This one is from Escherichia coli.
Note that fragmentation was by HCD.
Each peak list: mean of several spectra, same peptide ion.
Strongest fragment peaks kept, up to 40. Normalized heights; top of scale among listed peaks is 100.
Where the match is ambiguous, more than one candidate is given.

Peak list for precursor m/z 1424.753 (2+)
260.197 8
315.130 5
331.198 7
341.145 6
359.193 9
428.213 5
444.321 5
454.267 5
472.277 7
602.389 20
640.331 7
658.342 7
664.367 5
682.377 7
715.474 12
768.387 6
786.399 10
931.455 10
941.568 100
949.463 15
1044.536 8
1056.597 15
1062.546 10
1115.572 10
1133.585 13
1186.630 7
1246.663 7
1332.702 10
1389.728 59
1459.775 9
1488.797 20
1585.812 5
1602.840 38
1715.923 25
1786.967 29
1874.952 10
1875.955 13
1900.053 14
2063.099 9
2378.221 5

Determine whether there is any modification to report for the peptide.
Modifications to report: none.

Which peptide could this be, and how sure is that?
  TSGLLGEQYLALNVGFEDPELGTAILK	0.99

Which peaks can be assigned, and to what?
y2 260.197 | int GEQ 315.130 | a4 331.198 | b4 359.193 | int LGEQ 428.213 | y4 444.321 | b5-H2O 454.267 | b5 472.277 | y6 602.389 | b7-H2O 640.331 | b7 658.342 | y7 715.474 | b8-H2O 768.387 | b8 786.399 | b9-H2O 931.455 | y9 941.568 | b9 949.463 | b10-H2O 1044.536 | y10 1056.597 | b10 1062.546 | b11-H2O 1115.572 | b11 1133.585 | b12 1246.663 | y12 1332.702 | y13 1389.728 | b14 1459.775 | y14 1488.797 | y15-NH3 1585.812 | y15 1602.840 | y16 1715.923 | y17 1786.967 | y18 1900.053 | y19 2063.099

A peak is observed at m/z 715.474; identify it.
The peak at m/z 715.474 is assigned to y7, which represents the last 7 residues (LGTAILK), charge 1+.

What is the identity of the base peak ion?
The peak at m/z 941.568 is assigned to y9, which represents the last 9 residues (PELGTAILK), charge 1+.

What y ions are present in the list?
y2, y4, y6, y7, y9, y10, y12, y13, y14, y15, y16, y17, y18 and y19.